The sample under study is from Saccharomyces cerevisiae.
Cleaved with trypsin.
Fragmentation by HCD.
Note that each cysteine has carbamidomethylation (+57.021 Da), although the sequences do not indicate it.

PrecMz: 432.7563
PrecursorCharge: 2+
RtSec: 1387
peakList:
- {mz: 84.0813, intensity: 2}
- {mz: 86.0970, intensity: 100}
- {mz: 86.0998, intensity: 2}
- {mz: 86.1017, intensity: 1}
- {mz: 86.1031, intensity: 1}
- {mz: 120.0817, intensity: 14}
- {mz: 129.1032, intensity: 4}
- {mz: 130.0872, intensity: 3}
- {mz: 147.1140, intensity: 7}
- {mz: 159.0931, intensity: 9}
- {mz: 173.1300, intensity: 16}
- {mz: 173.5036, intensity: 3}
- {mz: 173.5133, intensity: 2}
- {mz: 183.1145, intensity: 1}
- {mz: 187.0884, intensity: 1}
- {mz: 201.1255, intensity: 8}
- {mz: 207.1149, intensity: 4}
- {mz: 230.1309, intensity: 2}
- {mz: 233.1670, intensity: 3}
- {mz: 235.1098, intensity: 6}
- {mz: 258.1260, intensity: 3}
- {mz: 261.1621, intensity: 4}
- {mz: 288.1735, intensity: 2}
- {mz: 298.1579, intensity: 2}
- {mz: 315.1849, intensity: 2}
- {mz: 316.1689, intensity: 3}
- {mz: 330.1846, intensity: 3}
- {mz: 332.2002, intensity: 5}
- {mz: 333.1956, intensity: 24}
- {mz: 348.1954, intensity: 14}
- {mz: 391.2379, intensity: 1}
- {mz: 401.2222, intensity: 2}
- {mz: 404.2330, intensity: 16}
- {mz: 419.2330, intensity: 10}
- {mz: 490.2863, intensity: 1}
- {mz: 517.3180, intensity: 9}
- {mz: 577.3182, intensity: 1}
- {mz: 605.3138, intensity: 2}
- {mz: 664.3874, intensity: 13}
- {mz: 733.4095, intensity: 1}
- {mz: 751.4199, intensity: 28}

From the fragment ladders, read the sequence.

Precursor at m/z 432.7563 and 2+, hence neutral mass 863.498 Da.

Starting from water plus a proton (19.018), the y series reads from the C-terminus:
y1 147.1140: +128.0962 = K
y2 333.1956: +186.0816 = W
y3 404.2330: +71.0374 = A
y4 517.3180: +113.0850 = L/I
y5 664.3874: +147.0694 = F
y6 751.4199: +87.0325 = S
Final y -> MH+: 113.09 = L/I

b ions in order from the N-terminus, measured from a proton (1.007):
b2 201.1255: +200.1182 = tentatively L/I + S, or T + V, order unknown
b3 348.1954: +147.0699 = F

The matched peptide reads ISFLAWK and has a calculated mass of 863.491 Da. The ladders do not distinguish L from I.

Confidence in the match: 0.99
Annotation: 86.0970 (imm L/I), 751.4199 (y6+), 333.1956 (y2+), 404.2330 (y3+), 173.1300 (a2+), 120.0817 (imm F), 348.1954 (b3+), 664.3874 (y5+), 419.2330 (internal SFLA), 517.3180 (y4+), 159.0931 (imm W), 201.1255 (b2+), 147.1140 (y1+), 235.1098 (internal SF), 332.2002 (internal FLA), 207.1149 (internal SF-CO), 261.1621 (internal FL), 129.1032 (y1-H2O+), 258.1260 (internal AW), 316.1689 (y2-NH3+), 233.1670 (internal FL-CO), 130.0872 (y1-NH3+), 330.1846 (b3-H2O+), 84.0813 (imm K-NH3), 315.1849 (y2-H2O+), 230.1309 (internal AW-CO), 733.4095 (y6-H2O+), 183.1145 (b2-H2O+)